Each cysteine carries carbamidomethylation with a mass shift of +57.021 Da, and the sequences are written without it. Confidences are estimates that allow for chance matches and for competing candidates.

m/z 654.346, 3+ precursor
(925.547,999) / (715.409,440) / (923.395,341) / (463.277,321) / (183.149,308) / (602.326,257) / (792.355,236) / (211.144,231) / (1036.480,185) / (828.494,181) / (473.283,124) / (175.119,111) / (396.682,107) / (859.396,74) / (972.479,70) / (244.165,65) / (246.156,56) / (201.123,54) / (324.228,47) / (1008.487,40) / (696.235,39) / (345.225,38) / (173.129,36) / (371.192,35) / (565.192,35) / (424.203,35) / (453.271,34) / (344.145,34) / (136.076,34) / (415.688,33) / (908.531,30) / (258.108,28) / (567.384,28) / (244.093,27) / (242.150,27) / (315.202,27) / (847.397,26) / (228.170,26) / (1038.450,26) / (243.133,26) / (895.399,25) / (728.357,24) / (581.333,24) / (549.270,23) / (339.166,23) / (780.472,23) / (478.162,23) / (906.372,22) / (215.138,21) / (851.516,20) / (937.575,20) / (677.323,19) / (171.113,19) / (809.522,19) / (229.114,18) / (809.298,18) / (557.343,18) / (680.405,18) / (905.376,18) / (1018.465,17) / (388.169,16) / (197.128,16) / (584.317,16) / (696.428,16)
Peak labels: 175.119 is y1; 246.156 is y2; 345.225 is y3; 473.283 is y4; 602.326 is y5; 715.409 is y6; 828.494 is y7; 925.547 is y8; 463.277 is y8++; 228.170 is b2; 315.202 is b3; 549.270 is b5; 677.323 is b6; 339.166 is b6++; 792.355 is b7; 396.682 is b7++; 923.395 is b8; 1036.480 is b9; 584.317 is y5-H2O; 211.144 is b2-NH3; 728.357 is b7-CH4SO; 388.169 is b7-NH3++; 859.396 is b8-CH4SO; 906.372 is b8-NH3; 972.479 is b9-CH4SO; 1018.465 is b9-H2O; 895.399 is a8; 1008.487 is a9; 171.113 is internal-VA; 215.138 is internal-LE-CO; 243.133 is internal-LE; 244.093 is internal-QD; 258.108 is internal-EQ; 324.228 is internal-IPL; 371.192 is internal-LEQ; 453.271 is internal-PLLE; 478.162 is internal-SM[Oxidation]QD; 581.333 is internal-PLLEQ
Top candidate: KVSSM[Oxidation]QDMIPLLEQVAR
ID confidence: 0.99
Calculated monoisotopic mass: 1960.0122 Da
Bond coverage: 14 of 16

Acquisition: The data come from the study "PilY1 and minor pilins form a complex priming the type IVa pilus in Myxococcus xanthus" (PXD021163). Sample: Myxococcus xanthus DK 1622. Recorded for this sample: strain: DK1622 derivative. The digesting enzyme was trypsin. Measured on Q Exactive.